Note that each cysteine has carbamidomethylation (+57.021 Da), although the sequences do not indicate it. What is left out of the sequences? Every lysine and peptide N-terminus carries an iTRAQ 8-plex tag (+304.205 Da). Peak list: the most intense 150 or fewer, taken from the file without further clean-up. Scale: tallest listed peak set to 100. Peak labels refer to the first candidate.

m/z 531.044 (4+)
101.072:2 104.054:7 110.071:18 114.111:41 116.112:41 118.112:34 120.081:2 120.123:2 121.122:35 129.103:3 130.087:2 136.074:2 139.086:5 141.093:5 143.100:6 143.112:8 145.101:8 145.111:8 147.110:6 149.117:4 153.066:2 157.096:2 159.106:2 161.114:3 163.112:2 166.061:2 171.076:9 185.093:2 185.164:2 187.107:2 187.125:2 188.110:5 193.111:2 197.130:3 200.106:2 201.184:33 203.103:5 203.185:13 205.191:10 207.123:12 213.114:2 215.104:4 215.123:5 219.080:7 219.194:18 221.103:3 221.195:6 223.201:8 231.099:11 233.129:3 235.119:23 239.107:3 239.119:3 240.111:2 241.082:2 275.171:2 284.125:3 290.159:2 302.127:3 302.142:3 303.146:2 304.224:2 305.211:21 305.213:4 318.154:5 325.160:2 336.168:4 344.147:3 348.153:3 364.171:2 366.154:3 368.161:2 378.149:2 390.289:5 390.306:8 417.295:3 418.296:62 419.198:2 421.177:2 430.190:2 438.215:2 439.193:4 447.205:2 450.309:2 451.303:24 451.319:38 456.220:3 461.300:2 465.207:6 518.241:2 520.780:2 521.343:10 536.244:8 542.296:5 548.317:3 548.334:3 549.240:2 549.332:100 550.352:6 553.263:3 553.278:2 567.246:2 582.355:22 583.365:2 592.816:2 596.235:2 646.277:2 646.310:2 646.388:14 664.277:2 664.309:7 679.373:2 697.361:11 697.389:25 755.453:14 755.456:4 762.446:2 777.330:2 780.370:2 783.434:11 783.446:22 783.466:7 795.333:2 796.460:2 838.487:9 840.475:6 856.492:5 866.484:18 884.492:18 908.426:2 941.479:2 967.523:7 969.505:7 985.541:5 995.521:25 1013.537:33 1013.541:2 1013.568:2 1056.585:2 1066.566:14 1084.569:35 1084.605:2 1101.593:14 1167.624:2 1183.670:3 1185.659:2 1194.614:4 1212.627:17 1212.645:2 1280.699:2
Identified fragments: 451.319 -> y1 +K, 582.355 -> y2 +M, 697.389 -> y3 +D, 796.460 -> y4 +V, 418.296 -> b1 +I, 549.332 -> b2 +M, 646.388 -> b3 +P, 783.446 -> b4 +H, 884.492 -> b5 +T, 1013.541 -> b6 +E, 1084.569 -> b7 +A, 1212.627 -> b8 +Q, 679.373 -> y3-18, 866.484 -> b5-18, 995.521 -> b6-18, 1066.566 -> b7-18, 1194.614 -> b8-18, 390.306 -> a1, 521.343 -> a2, 755.453 -> a4, 856.492 -> a5, 985.541 -> a6, 187.107 -> VD-28 internal, 203.103 -> TE-28 internal, 207.123 -> PH-28 internal, 215.104 -> VD internal, 231.099 -> TE internal, 235.119 -> PH internal, 430.190 -> TEAQ internal, 439.193 -> HTEA internal, 465.207 -> PHTE internal, 536.244 -> PHTEA internal, 101.072 -> imm. Q, 104.054 -> imm. M, 110.071 -> imm. H, 305.211 -> tag ion, 114.111 -> tag reporter, 116.112 -> tag reporter, 118.112 -> tag reporter, 121.122 -> tag reporter
Match: IMPHTEAQIVDMK (very high, 99%)
Cleavages seen: 12 of 12 | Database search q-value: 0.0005 | Species: Felis catus

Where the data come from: Species sampled: Felis catus. Conditions of this sample: time: 7 days post-infection. Enzyme used for proteolysis: trypsin. Measurements were performed with TripleTOF 5600 as the instrument.